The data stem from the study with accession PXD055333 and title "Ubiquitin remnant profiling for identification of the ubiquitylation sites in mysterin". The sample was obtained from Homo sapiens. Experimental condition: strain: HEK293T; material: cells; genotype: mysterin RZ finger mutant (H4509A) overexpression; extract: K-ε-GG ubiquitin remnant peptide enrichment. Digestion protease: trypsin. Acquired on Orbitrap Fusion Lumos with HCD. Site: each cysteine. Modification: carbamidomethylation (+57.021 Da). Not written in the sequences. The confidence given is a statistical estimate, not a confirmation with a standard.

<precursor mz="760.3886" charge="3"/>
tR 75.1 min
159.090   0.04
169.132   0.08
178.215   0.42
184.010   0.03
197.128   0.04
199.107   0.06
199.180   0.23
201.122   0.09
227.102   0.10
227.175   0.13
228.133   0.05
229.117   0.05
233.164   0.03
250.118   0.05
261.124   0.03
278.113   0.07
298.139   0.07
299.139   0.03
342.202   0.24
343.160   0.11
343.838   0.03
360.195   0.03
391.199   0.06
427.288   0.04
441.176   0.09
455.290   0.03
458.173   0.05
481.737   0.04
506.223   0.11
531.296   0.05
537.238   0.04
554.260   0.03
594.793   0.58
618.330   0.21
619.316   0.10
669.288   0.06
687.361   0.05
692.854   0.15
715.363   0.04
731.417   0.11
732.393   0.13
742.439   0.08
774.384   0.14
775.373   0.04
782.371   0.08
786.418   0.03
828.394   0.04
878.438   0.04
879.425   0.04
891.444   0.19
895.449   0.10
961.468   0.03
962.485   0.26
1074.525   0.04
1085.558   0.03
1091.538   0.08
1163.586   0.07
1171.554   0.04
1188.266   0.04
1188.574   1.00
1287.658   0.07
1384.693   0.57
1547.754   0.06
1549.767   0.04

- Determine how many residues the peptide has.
  A total of 18 residues.

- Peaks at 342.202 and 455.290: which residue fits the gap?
  Here the gap is 113.088, a match for leucine or isoleucine (L/I) with its residue mass of 113.084.

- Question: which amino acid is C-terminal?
  R (arginine).

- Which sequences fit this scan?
  IIDINYYPVPEACLSNK(gg)R
Match confidence: 99%

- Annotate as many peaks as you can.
  169.132: int PV-CO
197.128: int PV
199.107: int PE-CO
199.180: a2
201.122: int LS
227.102: int PE
227.175: b2
228.133: int IN
229.117: int ID
250.118: int NY-CO
261.124: int YP
278.113: int NY
298.139: int PEA
342.202: b3
343.160: int DIN
391.199: int INY
427.288: a4
441.176: int NYY
455.290: b4
458.173: int PEAC
481.737: y7++
506.223: int DINY
531.296: y3
554.260: int INYY
594.793: y9++
618.330: y4
692.854: y11++
715.363: b6-NH3
731.417: y5
732.393: b6
774.384: y12++
878.438: b7-NH3
891.444: y6
895.449: b7
962.485: y7
1074.525: y17-H2O++
1091.538: y8
1171.554: y9-NH3
1188.574: y9
1287.658: y10
1384.693: y11
1547.754: y12

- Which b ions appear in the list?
  b2, b3, b4, b6 and b7.

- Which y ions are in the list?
  y3, y4, y5, y6, y7, y8, y9, y10, y11 and y12.

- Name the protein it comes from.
  Ribonucleoside-diphosphate reductase large subunit (RRM1, P23921), residues 480 to 497.

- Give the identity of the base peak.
  m/z 1188.574 = y9; the last 9 residues (PEACLSNKR), charge 1+.